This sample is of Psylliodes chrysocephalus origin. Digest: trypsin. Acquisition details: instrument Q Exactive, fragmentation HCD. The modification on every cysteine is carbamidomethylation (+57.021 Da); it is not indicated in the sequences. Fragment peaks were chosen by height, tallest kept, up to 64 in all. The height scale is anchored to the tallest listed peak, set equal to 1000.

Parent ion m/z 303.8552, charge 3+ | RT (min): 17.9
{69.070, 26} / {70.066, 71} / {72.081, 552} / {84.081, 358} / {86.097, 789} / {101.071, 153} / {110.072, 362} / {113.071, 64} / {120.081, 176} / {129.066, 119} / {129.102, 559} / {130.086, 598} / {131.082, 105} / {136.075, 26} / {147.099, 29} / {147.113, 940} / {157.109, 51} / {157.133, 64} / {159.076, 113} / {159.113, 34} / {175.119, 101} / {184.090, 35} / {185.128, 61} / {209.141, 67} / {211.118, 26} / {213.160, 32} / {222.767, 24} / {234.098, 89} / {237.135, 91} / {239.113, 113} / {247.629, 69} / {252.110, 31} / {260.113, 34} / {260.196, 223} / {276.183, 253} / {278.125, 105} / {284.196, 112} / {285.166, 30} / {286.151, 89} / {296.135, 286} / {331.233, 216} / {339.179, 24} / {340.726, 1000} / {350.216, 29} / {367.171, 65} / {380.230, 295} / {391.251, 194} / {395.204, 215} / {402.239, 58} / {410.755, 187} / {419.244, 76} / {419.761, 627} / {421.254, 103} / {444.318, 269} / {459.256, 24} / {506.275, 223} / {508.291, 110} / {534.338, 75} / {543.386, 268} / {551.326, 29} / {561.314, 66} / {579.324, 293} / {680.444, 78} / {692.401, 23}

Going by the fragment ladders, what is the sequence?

The precursor, m/z 303.8552 with charge state 3+, has neutral mass 908.544 Da.

y ladder, read from the C-terminal end, beginning with water plus a proton (19.018):
y1 147.113: +128.095 = K
y2 260.196: +113.083 = L/I
y3 331.233: +71.037 = A
y4 444.318: +113.085 = L/I
y5 543.386: +99.068 = V
y6 680.444: +137.058 = H
Difference between MH+ and the last y ion: 229.11 = maybe Q + T; order not shown

Stepping through the b ions from the N-terminus, beginning from a proton (1.007):
b 129.066: +128.059 = maybe Q, or A + G; order not shown
b 367.171: +238.105 = maybe H + T; order not shown
b 579.324: +212.153 = maybe L/I + V; order not shown
Last b -> MH+ - H2O (whole peptide): 312.22 = a mass that would fit R + R

The complement of y 680.444 lies 101.05 from b 129.066: T

These steps get as far as <gap 128.059>THVLALK, leaving the gaps open. L stands for leucine or isoleucine, which have the same mass.

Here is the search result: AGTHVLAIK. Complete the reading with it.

128.059: AG, 128.059 by calculation
The whole peptide comes to 908.544 Da, against 908.544 measured.

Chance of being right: 99%
Marked peaks: {"72.081": "imm(V)", "84.081": "imm(K-NH3)", "86.097": "imm(L/I)", "101.071": "a(2)", "110.072": "imm(H)", "129.066": "b(2)", "129.102": "y(1)-H2O", "130.086": "y(1)-NH3", "131.082": "internal-GT-CO", "147.113": "y(1)", "157.133": "internal-LA-CO", "159.076": "internal-GT", "184.090": "b(4)++", "185.128": "internal-LA", "209.141": "internal-HV-CO", "211.118": "internal-TH-CO", "213.160": "internal-VL", "237.135": "internal-HV", "239.113": "internal-TH", "260.196": "y(2)", "278.125": "internal-GTH-H2O", "284.196": "internal-VLA", "296.135": "internal-GTH", "331.233": "y(3)", "339.179": "a(4)", "340.726": "y(6)++", "350.216": "internal-HVL", "367.171": "b(4)", "391.251": "y(7)++", "395.204": "internal-GTHV", "410.755": "y(8)-H2O++", "419.761": "y(8)++", "421.254": "internal-HVLA", "444.318": "y(4)", "543.386": "y(5)", "551.326": "a(6)", "561.314": "b(6)-H2O", "579.324": "b(6)", "680.444": "y(6)"}